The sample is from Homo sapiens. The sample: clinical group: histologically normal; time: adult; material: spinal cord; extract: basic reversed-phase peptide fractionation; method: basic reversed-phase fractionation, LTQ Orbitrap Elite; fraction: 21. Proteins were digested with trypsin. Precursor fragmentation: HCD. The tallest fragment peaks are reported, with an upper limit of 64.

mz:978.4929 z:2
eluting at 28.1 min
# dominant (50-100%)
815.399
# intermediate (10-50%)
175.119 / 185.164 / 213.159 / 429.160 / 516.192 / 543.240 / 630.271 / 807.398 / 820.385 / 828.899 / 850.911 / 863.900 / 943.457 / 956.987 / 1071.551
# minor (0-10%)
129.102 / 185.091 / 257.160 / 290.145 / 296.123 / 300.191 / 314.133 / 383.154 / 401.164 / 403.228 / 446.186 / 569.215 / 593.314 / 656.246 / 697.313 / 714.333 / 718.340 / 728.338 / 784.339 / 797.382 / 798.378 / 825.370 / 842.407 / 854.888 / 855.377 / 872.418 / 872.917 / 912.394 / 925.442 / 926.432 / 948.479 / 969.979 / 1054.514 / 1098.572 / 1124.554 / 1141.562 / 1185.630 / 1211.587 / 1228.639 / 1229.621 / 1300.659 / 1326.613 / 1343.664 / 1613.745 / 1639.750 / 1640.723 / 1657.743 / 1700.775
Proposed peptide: VISPSEDR(cit)KQPSNNLDR
Confidence in the match: secure, 98%
Elemental formula: C80H134N26O31; Monoisotopic mass: 1954.9708 Da; Precursor mass error: +0.2 ppm; Bond coverage: 11 of 16; Protein match: Protein kinase C alpha type (PRKCA, P17252); Species: Homo sapiens; Measured neutral mass: 1954.971 Da; Order taken from the database: V1-I2, P4-E6, S12-N14
Matched peaks:
ion	m/z
y1	175.12
int SP	185.09
a2	185.16
b2	213.16
int KQ	257.16
y2	290.15
int PSE-H2O	296.12
b3	300.19
int PSE	314.13
int SPSE	401.16
y3	403.23
int PSED	429.16
y6	718.34
b7	728.34
y7-H2O	797.38
y7-NH3	798.38
y7	815.40
y14-NH3^2	820.39
y14^2	828.90
y15-NH3^2	863.90
y15^2	872.42
y15^2 M+1	872.92
y8-H2O	925.44
y8-NH3	926.43
y8	943.46
precursor-NH3^2	969.98
y9	1071.55
b10-NH3	1124.55
y10	1228.64
y11	1343.66
y14-NH3	1639.75